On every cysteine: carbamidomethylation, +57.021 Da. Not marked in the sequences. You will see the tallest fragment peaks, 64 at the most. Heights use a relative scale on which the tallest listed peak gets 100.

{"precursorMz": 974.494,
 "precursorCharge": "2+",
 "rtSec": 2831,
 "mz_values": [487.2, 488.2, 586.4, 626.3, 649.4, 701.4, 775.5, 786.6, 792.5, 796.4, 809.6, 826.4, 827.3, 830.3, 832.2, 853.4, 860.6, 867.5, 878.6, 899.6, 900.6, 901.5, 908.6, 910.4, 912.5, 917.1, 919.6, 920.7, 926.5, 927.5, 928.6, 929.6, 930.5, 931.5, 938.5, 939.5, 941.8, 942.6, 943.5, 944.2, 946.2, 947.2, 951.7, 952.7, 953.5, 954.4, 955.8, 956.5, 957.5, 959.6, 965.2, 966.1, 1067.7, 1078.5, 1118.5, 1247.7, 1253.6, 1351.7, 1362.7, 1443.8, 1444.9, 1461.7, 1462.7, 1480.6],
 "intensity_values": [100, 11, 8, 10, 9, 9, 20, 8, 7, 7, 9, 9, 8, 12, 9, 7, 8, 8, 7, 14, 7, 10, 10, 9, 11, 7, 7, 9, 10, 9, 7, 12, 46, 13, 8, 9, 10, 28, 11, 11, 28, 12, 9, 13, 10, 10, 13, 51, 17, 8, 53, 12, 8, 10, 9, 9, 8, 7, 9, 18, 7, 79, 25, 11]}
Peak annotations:
  487.2 y4
  586.4 y5
  701.4 y6
  830.3 y7
  1078.5 y9
  1351.7 y11
  1480.6 y12
  1118.5 b10
  1247.7 b11
  1362.7 b12
  1461.7 b13
  853.4 b8-NH3
  1443.8 b13-H2O
  965.2 parent-H2O 2+
  488.2 y4 iso1
  1444.9 b13-H2O iso1
  1462.7 b13 iso1
Top candidate: LAAVLECLTFEDVPENK
Confidence in the match: probable, 90%
Modifications: only the fixed ones
Explained intensity: 40%
Observed mass: 1946.973 Da
Termini: one end was not made by the enzyme
Order not shown by the fragments: L1-L5, C7-L8, T9-F10, P14-K17

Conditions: Conditions of this sample: run type: standard; material: synthetic tryptic peptide pool. The spectra come from Orbitrap Fusion ETD, and fragmentation was by CID. Fragments were measured at unit resolution, so match them within 0.5 m/z. Sample: chemically synthesised peptides.